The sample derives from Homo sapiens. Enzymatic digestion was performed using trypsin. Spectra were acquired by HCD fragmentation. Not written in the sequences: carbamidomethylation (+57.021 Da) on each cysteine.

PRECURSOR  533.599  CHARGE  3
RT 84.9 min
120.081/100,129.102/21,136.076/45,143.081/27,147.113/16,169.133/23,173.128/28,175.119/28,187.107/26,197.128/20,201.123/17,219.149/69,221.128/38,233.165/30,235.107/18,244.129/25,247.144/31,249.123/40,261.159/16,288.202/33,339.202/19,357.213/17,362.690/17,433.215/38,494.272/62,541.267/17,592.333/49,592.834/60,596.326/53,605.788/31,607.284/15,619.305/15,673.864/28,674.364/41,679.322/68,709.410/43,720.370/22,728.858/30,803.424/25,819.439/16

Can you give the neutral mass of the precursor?
Neutral mass = 3 × (m/z − 1.00728) = 1597.775 Da.

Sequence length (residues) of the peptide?
Residues: 13.

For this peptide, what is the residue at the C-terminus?
Arginine, i.e. R.

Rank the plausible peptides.
AAVFEEIDTYERR (99%)

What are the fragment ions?
175.119 is y1+; 362.690 is y5++; 541.267 is y8++; 605.788 is y9++; 679.322 is y10++; 728.858 is y11++; 143.081 is b2+; 120.081 is immonium F; 136.076 is immonium Y